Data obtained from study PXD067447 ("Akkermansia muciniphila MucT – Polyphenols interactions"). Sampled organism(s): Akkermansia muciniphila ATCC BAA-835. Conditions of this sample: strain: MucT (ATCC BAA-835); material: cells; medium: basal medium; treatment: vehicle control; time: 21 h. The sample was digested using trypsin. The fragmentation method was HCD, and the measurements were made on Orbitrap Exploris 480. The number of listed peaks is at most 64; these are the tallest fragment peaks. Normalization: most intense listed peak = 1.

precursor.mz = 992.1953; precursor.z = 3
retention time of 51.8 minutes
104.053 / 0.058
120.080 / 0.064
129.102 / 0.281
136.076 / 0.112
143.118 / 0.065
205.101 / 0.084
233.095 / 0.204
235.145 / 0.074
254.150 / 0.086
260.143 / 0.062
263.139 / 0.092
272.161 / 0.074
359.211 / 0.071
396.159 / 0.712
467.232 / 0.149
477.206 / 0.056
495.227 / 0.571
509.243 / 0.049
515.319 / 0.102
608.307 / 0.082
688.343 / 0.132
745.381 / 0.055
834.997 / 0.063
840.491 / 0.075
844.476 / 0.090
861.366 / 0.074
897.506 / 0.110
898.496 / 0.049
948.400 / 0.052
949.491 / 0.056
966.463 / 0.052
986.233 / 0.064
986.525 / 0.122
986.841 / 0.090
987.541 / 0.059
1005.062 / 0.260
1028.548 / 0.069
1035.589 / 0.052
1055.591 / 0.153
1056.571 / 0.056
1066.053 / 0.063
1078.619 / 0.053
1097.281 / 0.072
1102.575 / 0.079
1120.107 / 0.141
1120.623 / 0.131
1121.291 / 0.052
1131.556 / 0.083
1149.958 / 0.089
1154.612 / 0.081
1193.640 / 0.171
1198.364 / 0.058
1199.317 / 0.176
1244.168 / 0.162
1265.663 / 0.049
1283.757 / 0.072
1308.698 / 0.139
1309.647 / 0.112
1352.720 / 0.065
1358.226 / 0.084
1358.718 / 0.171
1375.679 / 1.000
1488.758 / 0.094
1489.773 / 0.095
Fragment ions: y16²⁺ (834.997), y19²⁺ +PQD (1005.062), y20²⁺ +T (1055.591), y21²⁺ +E (1120.107), y22²⁺ +F (1193.640), y23²⁺ +T (1244.168), y24²⁺ +E (1308.698), y25²⁺ +V (1358.226), b2 +MK (260.143), b3 +V (359.211), b8 (966.463), y7-H2O (840.491), prec-NH3³⁺ (986.525), imm(M) (104.053), imm(F) (120.080), y25²⁺ isotope (1358.718)
Sequences that fit:
  MKVETFETPQDAAKALAGEVAELIRTR (confidence 0.90)
Mods: none
Chemical formula: C129H216N36O42S
Precursor error: +1.6 ppm
Explained intensity: 23%
Bonds covered: 8 of 26
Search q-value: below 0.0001
Source protein: Glucosamine-6-phosphate deaminase (nagB, B2UN29)
Residues: 57-83
Species: Akkermansia muciniphila
Order not shown by the fragments: M1-K2, P9-D11, A12-R27
Another precursor seems to contribute: TMYVIPFCMGPLDSPLAK [z=2] - b2 (233.095), b3 (396.159), b4 (495.227), y5 (515.319), y9 (897.506), y10 (1028.548), y11 (1131.556), y13 (1375.679), y14 (1488.758)